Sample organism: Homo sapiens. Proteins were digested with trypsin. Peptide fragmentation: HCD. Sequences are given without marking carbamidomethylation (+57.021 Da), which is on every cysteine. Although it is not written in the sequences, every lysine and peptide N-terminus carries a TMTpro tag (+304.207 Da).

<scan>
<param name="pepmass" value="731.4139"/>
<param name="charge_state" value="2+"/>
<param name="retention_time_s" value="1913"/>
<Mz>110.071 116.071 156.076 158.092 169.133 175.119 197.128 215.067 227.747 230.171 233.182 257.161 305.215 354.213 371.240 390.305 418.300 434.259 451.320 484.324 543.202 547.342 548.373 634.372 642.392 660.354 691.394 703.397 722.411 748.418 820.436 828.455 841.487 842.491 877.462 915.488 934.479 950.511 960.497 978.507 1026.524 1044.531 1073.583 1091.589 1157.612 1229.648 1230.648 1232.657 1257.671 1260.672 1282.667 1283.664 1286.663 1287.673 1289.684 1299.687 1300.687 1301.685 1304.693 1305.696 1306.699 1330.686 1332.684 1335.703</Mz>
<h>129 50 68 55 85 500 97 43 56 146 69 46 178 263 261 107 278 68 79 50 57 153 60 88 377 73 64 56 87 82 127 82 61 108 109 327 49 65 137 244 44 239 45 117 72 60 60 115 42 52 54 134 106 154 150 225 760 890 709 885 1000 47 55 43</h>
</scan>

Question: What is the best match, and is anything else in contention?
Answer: IESGEGTIPVR
Estimated confidence: 0.99
Alternatives: none

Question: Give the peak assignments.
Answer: 158.092 [y1-NH3+], 175.119 [y1+], 257.161 [y2-NH3+], 305.215 [whole tag], 354.213 [y3-NH3+], 371.240 [y3+], 390.305 [a1+], 418.300 [b1+], 484.324 [y4+], 547.342 [b2+], 634.372 [b3+], 642.392 [y6+], 691.394 [b4+], 722.411 [parent-H2O++], 820.436 [b5+], 828.455 [y8+], 877.462 [b6+], 915.488 [y9+], 950.511 [a7+], 960.497 [b7-H2O+], 978.507 [b7+], 1026.524 [y10-H2O+], 1044.531 [y10+], 1073.583 [b8-H2O+], 1091.589 [b8+]

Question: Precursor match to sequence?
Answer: Theoretical m/z = 731.4153, thus error = -1.8 ppm.